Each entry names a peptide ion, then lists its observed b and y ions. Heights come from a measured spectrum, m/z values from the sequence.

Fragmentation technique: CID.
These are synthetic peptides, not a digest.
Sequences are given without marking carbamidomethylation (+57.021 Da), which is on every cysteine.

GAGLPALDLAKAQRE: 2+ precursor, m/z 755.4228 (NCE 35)
[299.1714, 25] [b4]
[304.1616, 12] [y2]
[396.2242, 7] [b5]
[408.2403, 4] [y7 2+]
[432.2201, 26] [y3]
[465.7538, 7] [y8 2+]
[467.2613, 19] [b6]
[503.2572, 134] [y4]
[504.2979, 21] [b11 2+]
[522.2958, 22] [y9 2+]
[539.8164, 2] [b12 2+]
[557.8144, 15] [y10 2+]
[580.3453, 29] [b7]
[606.3408, 999] [y11 2+]
[631.3522, 110] [y5]
[662.8828, 48] [y12 2+]
[681.8962, 94] [b14 2+]
[691.3936, 111] [y13 2+]
[695.3723, 44] [b8]
[702.3893, 101] [y6]
[726.9121, 9] [y14 2+]
[808.4564, 16] [b9]
[815.4734, 161] [y7]
[879.4935, 34] [b10]
[930.5003, 155] [y8]
[1007.5884, 20] [b11]
[1043.5844, 66] [y9]
[1078.6255, 29] [b12]
[1114.6215, 43] [y10]
[1206.6841, 15] [b13]
[1211.6743, 568] [y11]
[1324.7583, 1] [y12]
[1362.7852, 1] [b14]
[1381.7798, 2] [y13]

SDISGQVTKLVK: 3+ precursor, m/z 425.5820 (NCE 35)
[147.1128, 15] [y1]
[180.1363, 2] [y3 2+]
[203.0663, 250] [b2]
[244.1838, 8] [y4 2+]
[246.1812, 7] [y2]
[294.7076, 20] [y5 2+]
[316.1503, 87] [b3]
[344.2418, 9] [y6 2+]
[359.2653, 13] [y3]
[403.1823, 50] [b4]
[408.2711, 83] [y7 2+]
[436.7818, 277] [y8 2+]
[458.7404, 5] [b9 2+]
[460.2038, 1] [b5]
[480.2979, 994] [y9 2+]
[487.3603, 2] [y4]
[515.2824, 6] [b10 2+]
[536.8398, 999] [y10 2+]
[564.8166, 11] [b11 2+]
[588.2624, 22] [b6]
[588.4079, 22] [y5]
[594.3533, 144] [y11 2+]
[687.3308, 11] [b7]
[687.4763, 11] [y6]
[872.5564, 3] [y8]
[916.4734, 1] [b9]
[959.5884, 2] [y9]
[1029.5575, 1] [b10]
[1072.6725, 1] [y10]

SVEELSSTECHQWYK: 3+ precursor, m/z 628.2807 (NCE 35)
[187.1077, 17] [b2]
[248.6314, 1] [y3 2+]
[310.1761, 2] [y2]
[316.1503, 10] [b3]
[381.1901, 1] [y5 2+]
[445.1929, 14] [b4]
[461.2054, 4] [y6 2+]
[496.2554, 3] [y3]
[525.7267, 9] [y7 2+]
[558.2770, 16] [b5]
[576.2505, 16] [y8 2+]
[619.7666, 58] [y9 2+]
[645.3090, 9] [b6]
[663.2826, 146] [y10 2+]
[694.2933, 1] [b12 2+]
[719.8246, 87] [y11 2+]
[732.3410, 2] [b7]
[761.3729, 2] [y5]
[784.3459, 143] [y12 2+]
[787.3330, 1] [b13 2+]
[833.3887, 1] [b8]
[848.8672, 999] [y13 2+]
[868.8647, 1] [b14 2+]
[898.4014, 4] [y14 2+]
[921.4036, 2] [y6]
[962.4313, 1] [b9]
[1050.4462, 1] [y7]
[1151.4939, 1] [y8]
[1238.5259, 1] [y9]
[1387.5795, 1] [b12]

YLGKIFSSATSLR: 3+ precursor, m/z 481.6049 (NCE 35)
[175.1190, 7] [y1]
[238.6450, 12] [y4 2+]
[274.1635, 10] [y5 2+]
[277.1547, 164] [b2]
[288.1812, 17] [b5 2+]
[288.2030, 17] [y2]
[317.6796, 10] [y6 2+]
[334.1761, 4] [b3]
[361.1956, 23] [y7 2+]
[361.7154, 23] [b6 2+]
[375.2350, 65] [y3]
[405.2314, 15] [b7 2+]
[434.7298, 14] [y8 2+]
[448.7475, 24] [b8 2+]
[462.2711, 10] [b4]
[476.2827, 172] [y4]
[491.2718, 3] [y9 2+]
[534.7899, 27] [b10 2+]
[547.3198, 46] [y5]
[555.3193, 5] [y10 2+]
[575.3552, 332] [b5]
[578.3058, 4] [b11 2+]
[583.8300, 999] [y11 2+]
[634.3519, 23] [y6]
[634.8479, 6] [b12 2+]
[640.3721, 56] [y12 2+]
[721.3839, 15] [y7]
[722.4236, 24] [b6]
[809.4556, 20] [b7]
[868.4523, 3] [y8]
[896.4876, 12] [b8]
[967.5247, 10] [b9]
[981.5364, 4] [y9]

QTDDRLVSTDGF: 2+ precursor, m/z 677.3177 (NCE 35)
[223.1077, 55] [y2]
[230.1135, 13] [b2]
[338.1347, 132] [y3]
[345.1405, 8] [b3]
[365.1799, 5] [b6 2+]
[439.1823, 136] [y4]
[447.7376, 7] [y8 2+]
[458.2302, 11] [b8 2+]
[460.1674, 26] [b4]
[505.2511, 8] [y9 2+]
[526.2144, 999] [y5]
[562.7646, 52] [y10 2+]
[566.2675, 241] [b10 2+]
[594.7782, 355] [b11 2+]
[613.2884, 20] [y11 2+]
[616.2686, 30] [b5]
[625.2828, 112] [y6]
[729.3526, 70] [b6]
[738.3668, 30] [y7]
[828.4210, 903] [b7]
[894.4680, 28] [y8]
[915.4531, 115] [b8]
[1009.4949, 37] [y9]
[1016.5007, 128] [b9]
[1124.5219, 61] [y10]
[1131.5277, 24] [b10]
[1188.5491, 18] [b11]
[1225.5696, 6] [y11]

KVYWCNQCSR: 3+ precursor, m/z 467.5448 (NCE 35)
[131.5791, 3] [y2 2+]
[175.1190, 230] [y1]
[196.1206, 14] [b3 2+]
[211.5945, 85] [y3 2+]
[228.1707, 179] [b2]
[262.1510, 263] [y2]
[275.6237, 185] [y4 2+]
[289.1603, 77] [b4 2+]
[332.6452, 191] [y5 2+]
[369.1756, 322] [b5 2+]
[391.2340, 521] [b3]
[412.6605, 518] [y6 2+]
[422.1816, 999] [y3]
[426.1971, 344] [b6 2+]
[490.2263, 786] [b7 2+]
[505.7002, 341] [y7 2+]
[550.2402, 349] [y4]
[570.2417, 392] [b8 2+]
[577.3133, 490] [b4]
[587.2319, 470] [y8 2+]
[613.7577, 256] [b9 2+]
[636.7661, 187] [y9 2+]
[664.2831, 246] [y5]
[737.3439, 166] [b5]
[824.3138, 9] [y6]
[851.3868, 78] [b6]
[979.4454, 15] [b7]
[1010.3931, 9] [y7]

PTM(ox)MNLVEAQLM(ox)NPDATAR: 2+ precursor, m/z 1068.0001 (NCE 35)
[346.1431, 23] [b3]
[347.2037, 45] [y3]
[418.2408, 146] [y4]
[477.1836, 30] [b4]
[502.7451, 62] [y9 2+]
[533.2678, 38] [y5]
[591.2265, 85] [b5]
[602.2930, 27] [y11 2+]
[630.3206, 360] [y6]
[704.3106, 107] [b6]
[716.3484, 28] [y13 2+]
[744.3635, 398] [y7]
[772.8905, 77] [y14 2+]
[803.3790, 260] [b7]
[891.3989, 286] [y8]
[895.4322, 86] [y16 2+]
[932.4216, 210] [b8]
[968.9499, 201] [y17 2+]
[1003.4587, 999] [b9]
[1004.4830, 739] [y9]
[1019.4738, 185] [y18 2+]
[1131.5173, 99] [b10]
[1132.5415, 459] [y10]
[1203.5786, 433] [y11]
[1244.6013, 154] [b11]
[1332.6212, 769] [y12]
[1391.6367, 235] [b12]
[1431.6897, 395] [y13]
[1505.6797, 174] [b13]
[1544.7737, 109] [y14]
[1602.7324, 9] [b14]
[1658.8167, 83] [y15]
[1717.7594, 32] [b15]
[1788.7965, 31] [b16]
[1789.8572, 60] [y16]
[1889.8442, 11] [b17]
[1960.8813, 66] [b18]

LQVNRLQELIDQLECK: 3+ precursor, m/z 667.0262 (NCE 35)
[242.1499, 87] [b2]
[275.1387, 3] [y4 2+]
[306.1848, 5] [b5 2+]
[307.1435, 87] [y2]
[339.1680, 6] [y5 2+]
[341.2183, 19] [b3]
[362.7269, 9] [b6 2+]
[396.6815, 14] [y6 2+]
[426.7561, 49] [b7 2+]
[436.1860, 129] [y3]
[453.2235, 31] [y7 2+]
[455.2613, 8] [b4]
[491.2774, 259] [b8 2+]
[509.7655, 33] [y8 2+]
[547.8195, 538] [b9 2+]
[549.2701, 175] [y4]
[574.2868, 38] [y9 2+]
[604.3615, 380] [b10 2+]
[611.3624, 61] [b5]
[638.3161, 64] [y10 2+]
[661.8750, 1] [b11 2+]
[677.3287, 84] [y5]
[694.8582, 11] [y11 2+]
[724.4464, 48] [b6]
[725.9042, 123] [b12 2+]
[772.9087, 17] [y12 2+]
[782.4463, 310] [b13 2+]
[792.3557, 558] [y6]
[829.9302, 192] [y13 2+]
[846.9676, 225] [b14 2+]
[852.5050, 58] [b7]
[879.4644, 999] [y14 2+]
[905.4397, 250] [y7]
[926.9829, 253] [b15 2+]
[943.4937, 21] [y15 2+]
[981.5476, 79] [b8]
[1018.5237, 57] [y8]
[1094.6317, 74] [b9]
[1147.5664, 52] [y9]
[1207.7157, 32] [b10]
[1275.6249, 4] [y10]
[1322.7427, 7] [b11]
[1388.7090, 2] [y11]
[1450.8013, 1] [b12]
[1563.8854, 1] [b13]

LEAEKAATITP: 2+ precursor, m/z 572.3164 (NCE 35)
[217.1183, 440] [y2]
[243.1339, 115] [b2]
[286.1579, 13] [b5 2+]
[314.1711, 38] [b3]
[330.2024, 50] [y3]
[431.2500, 140] [y4]
[443.2137, 182] [b4]
[451.2531, 24] [y9 2+]
[502.2871, 29] [y5]
[514.7848, 917] [b10 2+]
[642.3457, 20] [b6]
[701.4192, 18] [y7]
[713.3828, 193] [b7]
[814.4305, 114] [b8]
[830.4618, 38] [y8]
[901.4989, 337] [y9]
[927.5146, 543] [b9]
[1028.5623, 999] [b10]

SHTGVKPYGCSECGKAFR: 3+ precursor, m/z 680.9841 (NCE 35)
[197.1159, 22] [y3 2+]
[225.0982, 941] [b2]
[261.1634, 78] [y4 2+]
[322.1874, 120] [y2]
[326.1459, 332] [b3]
[354.1954, 110] [b7 2+]
[369.6894, 235] [y6 2+]
[383.1674, 137] [b4]
[393.2245, 385] [y3]
[434.2107, 57] [y7 2+]
[464.2378, 273] [b9 2+]
[477.7267, 79] [y8 2+]
[482.2358, 427] [b5]
[521.3195, 73] [y4]
[544.2531, 198] [b10 2+]
[578.3409, 606] [y5]
[586.2528, 332] [y10 2+]
[610.3307, 267] [b6]
[652.2904, 924] [b12 2+]
[667.7844, 690] [y11 2+]
[707.3835, 201] [b7]
[732.3057, 211] [b13 2+]
[738.3716, 459] [y6]
[760.8165, 94] [b14 2+]
[780.3583, 999] [y13 2+]
[824.8640, 251] [b15 2+]
[829.8925, 458] [y14 2+]
[867.4141, 337] [y7]
[870.4468, 201] [b8]
[927.4683, 126] [b9]
[933.9167, 205] [b17 2+]
[954.4462, 376] [y8]
[977.4565, 47] [y17 2+]
[1087.4989, 187] [b10]
[1114.4768, 80] [y9]
[1171.4983, 49] [y10]
[1174.5310, 40] [b11]
[1303.5736, 57] [b12]
[1334.5616, 16] [y11]
[1431.6144, 214] [y12]

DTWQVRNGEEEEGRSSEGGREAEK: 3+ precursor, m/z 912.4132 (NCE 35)
[276.1554, 13] [y2]
[345.1825, 3] [y6 2+]
[347.1925, 38] [y3]
[403.1612, 26] [b3]
[438.2145, 17] [y8 2+]
[476.2351, 68] [y4]
[525.2465, 36] [y10 2+]
[531.2198, 44] [b4]
[603.2971, 18] [y11 2+]
[608.2731, 6] [b10 2+]
[630.2882, 65] [b5]
[631.8078, 682] [y12 2+]
[632.3362, 698] [y5]
[689.3577, 46] [y6]
[737.3157, 37] [b12 2+]
[746.3792, 510] [y7]
[765.8264, 31] [b13 2+]
[786.3893, 249] [b6]
[825.3717, 999] [y15 2+]
[843.8770, 351] [b14 2+]
[875.4218, 241] [y8]
[887.3930, 139] [b15 2+]
[900.4323, 576] [b7]
[918.4037, 11] [y17 2+]
[957.4537, 46] [b8]
[962.4537, 166] [y9]
[975.4252, 261] [y18 2+]
[995.4303, 990] [b17 2+]
[1023.9410, 165] [b18 2+]
[1049.4858, 300] [y10]
[1052.4518, 120] [b19 2+]
[1053.4757, 30] [y19 2+]
[1086.4963, 587] [b9]
[1103.0100, 53] [y20 2+]
[1195.0236, 38] [b21 2+]
[1205.5869, 9] [y11]
[1215.5389, 460] [b10]
[1260.0789, 22] [y22 2+]
[1262.6084, 16] [y12]
[1310.6028, 8] [y23 2+]
[1344.5815, 402] [b11]
[1391.6510, 5] [y13]
[1473.6240, 490] [b12]
[1530.6455, 33] [b13]
[1649.7362, 3] [y15]

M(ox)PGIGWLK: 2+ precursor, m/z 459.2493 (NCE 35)
[147.1128, 139] [y1]
[245.0954, 387] [b2]
[252.1525, 6] [y4 2+]
[260.1969, 458] [y2]
[302.1169, 72] [b3]
[308.6945, 6] [y5 2+]
[337.2052, 8] [y6 2+]
[385.7316, 132] [y7 2+]
[415.2010, 357] [b4]
[446.2762, 52] [y3]
[472.2224, 25] [b5]
[503.2976, 748] [y4]
[616.3817, 168] [y5]
[658.3018, 84] [b6]
[673.4032, 999] [y6]
[770.4559, 381] [y7]
[771.3858, 370] [b7]